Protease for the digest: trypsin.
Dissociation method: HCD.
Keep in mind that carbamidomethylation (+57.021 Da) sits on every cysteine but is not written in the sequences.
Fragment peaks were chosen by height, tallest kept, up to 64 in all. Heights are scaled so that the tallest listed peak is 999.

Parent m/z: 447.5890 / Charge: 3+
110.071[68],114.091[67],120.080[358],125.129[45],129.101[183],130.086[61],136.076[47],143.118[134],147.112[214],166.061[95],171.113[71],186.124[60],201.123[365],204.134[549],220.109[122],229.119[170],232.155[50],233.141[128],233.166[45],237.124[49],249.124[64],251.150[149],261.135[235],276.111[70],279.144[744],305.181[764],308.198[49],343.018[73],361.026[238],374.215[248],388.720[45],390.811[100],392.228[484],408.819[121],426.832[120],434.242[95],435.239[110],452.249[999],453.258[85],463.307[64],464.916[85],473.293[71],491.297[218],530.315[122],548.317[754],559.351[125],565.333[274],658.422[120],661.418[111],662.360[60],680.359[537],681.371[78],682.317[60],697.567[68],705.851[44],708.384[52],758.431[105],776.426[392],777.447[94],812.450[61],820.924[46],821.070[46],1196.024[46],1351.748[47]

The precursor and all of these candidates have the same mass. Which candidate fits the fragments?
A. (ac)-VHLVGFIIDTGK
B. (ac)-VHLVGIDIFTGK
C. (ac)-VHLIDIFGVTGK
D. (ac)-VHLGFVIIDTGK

Candidate B: (ac)-VHLVGIDIFTGK.

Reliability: 0.99
Ions assigned: 147.112 [y1+] | 204.134 [y2+] | 305.181 [y3+] | 452.249 [y4+] | 565.333 [y5+] | 680.359 [y6+] | 279.144 [b2+] | 392.228 [b3+] | 491.297 [b4+] | 548.317 [b5+] | 776.426 [b7+] | 388.720 [b7++] | 129.101 [y1-H2O+] | 130.086 [y1-NH3+] | 186.124 [y2-H2O+] | 434.242 [y4-H2O+] | 261.135 [b2-H2O+] | 374.215 [b3-H2O+] | 114.091 [a1+] | 251.150 [a2+] | 143.118 [internal GI-CO] | 171.113 [internal GI] | 201.123 [internal ID-CO] | 229.119 [internal ID] | 249.124 [internal FT] | 110.071 [imm(H)] | 120.080 [imm(F)]